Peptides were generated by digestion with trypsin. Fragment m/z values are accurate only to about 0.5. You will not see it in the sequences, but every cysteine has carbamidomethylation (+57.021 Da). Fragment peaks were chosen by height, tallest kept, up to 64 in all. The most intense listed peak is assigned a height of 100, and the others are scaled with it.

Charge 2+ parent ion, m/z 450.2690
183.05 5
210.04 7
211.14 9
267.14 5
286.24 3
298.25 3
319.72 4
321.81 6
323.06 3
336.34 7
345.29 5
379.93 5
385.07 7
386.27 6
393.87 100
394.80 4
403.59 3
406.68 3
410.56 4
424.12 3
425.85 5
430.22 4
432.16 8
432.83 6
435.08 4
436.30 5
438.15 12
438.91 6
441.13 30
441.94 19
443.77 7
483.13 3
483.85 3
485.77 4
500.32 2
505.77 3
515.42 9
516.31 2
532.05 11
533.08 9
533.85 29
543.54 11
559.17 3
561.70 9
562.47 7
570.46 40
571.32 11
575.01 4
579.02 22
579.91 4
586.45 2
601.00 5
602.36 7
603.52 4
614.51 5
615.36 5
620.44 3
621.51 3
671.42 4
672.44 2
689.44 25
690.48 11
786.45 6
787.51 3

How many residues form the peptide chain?
Length: 9 residues.

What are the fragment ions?
mz,ion
183.05,a2
211.14,b2
298.25,b3
393.87,y8++
424.12,b5-H2O
515.42,y5
516.31,y5 13C
602.36,y6
671.42,y7-H2O
689.44,y7
690.48,y7 13C
786.45,y8
787.51,y8 13C

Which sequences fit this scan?
LPSSGLAVR
Certainty: near certain, 99%

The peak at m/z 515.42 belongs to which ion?
m/z 515.42 represents y5, namely the last 5 residues (GLAVR), charge 1+.